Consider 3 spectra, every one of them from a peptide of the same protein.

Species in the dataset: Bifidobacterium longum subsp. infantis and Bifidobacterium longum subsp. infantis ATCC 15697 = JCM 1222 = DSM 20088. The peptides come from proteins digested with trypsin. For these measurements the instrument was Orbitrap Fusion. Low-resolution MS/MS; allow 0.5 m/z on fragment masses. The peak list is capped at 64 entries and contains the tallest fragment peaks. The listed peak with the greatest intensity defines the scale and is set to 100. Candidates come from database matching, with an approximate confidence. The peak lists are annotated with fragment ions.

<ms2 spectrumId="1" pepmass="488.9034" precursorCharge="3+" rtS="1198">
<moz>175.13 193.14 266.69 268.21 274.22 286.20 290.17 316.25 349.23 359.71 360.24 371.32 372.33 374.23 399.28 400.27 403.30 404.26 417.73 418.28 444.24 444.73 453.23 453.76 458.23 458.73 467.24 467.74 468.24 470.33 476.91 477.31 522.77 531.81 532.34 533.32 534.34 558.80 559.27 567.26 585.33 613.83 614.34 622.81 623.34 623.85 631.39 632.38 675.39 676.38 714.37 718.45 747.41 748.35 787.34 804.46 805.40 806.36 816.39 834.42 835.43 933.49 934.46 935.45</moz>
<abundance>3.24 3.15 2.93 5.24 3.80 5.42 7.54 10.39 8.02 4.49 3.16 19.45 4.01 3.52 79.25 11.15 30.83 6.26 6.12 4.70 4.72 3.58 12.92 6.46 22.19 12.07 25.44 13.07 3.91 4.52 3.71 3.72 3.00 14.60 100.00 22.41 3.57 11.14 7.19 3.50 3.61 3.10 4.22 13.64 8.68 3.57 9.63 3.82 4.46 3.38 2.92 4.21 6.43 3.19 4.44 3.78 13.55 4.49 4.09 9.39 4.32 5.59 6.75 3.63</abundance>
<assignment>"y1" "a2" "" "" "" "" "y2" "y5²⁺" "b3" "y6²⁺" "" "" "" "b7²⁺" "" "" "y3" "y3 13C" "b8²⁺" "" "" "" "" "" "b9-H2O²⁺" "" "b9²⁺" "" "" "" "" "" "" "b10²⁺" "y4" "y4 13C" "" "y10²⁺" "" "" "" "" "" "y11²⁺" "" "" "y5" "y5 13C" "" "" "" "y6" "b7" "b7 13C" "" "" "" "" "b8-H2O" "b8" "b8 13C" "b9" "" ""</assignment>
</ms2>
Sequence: GYKPGDESVEIDR
Posterior probability: 0.99

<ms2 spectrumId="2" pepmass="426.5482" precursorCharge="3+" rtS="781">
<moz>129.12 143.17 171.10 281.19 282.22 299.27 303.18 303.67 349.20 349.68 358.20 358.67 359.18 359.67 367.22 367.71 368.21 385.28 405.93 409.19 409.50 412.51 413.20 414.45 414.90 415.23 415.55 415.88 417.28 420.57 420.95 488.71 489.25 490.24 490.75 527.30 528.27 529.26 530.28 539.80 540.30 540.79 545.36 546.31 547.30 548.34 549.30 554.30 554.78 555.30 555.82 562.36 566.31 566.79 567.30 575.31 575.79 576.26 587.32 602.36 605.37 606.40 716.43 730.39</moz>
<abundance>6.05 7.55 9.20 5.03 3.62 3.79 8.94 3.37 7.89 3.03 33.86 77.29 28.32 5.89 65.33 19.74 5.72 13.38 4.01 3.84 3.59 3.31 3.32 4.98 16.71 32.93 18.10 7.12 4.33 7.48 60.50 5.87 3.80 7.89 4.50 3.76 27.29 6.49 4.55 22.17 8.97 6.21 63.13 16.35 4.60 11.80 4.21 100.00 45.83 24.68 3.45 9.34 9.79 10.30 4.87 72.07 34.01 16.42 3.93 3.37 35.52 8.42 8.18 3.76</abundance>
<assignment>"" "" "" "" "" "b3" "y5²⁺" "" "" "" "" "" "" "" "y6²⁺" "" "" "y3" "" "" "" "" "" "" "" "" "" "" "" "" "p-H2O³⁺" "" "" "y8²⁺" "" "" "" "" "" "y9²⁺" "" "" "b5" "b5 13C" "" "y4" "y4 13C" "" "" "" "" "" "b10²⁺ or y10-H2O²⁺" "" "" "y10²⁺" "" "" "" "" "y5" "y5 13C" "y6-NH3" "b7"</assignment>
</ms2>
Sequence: KAVMDQGYTHK
Posterior probability: 0.99

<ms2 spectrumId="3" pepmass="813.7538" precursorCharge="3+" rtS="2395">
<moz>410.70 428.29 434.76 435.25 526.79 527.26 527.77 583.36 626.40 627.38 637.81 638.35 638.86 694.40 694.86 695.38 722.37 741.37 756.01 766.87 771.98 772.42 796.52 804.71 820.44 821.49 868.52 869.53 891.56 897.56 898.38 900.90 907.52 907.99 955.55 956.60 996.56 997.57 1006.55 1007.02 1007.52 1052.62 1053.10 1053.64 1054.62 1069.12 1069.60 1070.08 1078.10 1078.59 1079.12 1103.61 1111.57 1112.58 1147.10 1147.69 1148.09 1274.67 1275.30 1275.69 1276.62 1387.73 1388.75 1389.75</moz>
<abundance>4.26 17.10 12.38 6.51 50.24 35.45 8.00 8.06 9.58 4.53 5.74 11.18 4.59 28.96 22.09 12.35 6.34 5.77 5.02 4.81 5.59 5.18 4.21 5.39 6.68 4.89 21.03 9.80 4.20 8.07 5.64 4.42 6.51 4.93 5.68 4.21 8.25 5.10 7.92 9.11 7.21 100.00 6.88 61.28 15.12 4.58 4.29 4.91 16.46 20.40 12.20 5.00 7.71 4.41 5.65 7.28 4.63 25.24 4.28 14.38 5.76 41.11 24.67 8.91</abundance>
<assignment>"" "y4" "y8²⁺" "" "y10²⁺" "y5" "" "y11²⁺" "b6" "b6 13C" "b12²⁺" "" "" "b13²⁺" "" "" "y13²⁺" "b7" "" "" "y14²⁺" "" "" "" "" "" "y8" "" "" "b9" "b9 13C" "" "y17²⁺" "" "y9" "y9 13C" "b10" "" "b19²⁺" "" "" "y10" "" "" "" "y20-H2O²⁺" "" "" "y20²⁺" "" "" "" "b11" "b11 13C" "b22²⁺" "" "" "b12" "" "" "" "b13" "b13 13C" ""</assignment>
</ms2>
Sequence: GVQPMLDGVVDYLPSPEDVPAIK
Posterior probability: 0.99

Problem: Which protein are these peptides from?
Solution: Elongation factor G (fusA, Q8G5B6, Bifidobacterium longum).

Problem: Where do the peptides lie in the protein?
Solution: GVQPMLDGVVDYLPSPEDVPAIK (277-299), GYKPGDESVEIDR (300-312), KAVMDQGYTHK (499-509).

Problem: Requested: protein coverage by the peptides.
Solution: The covered part amounts to 47 of 707 residues (7%).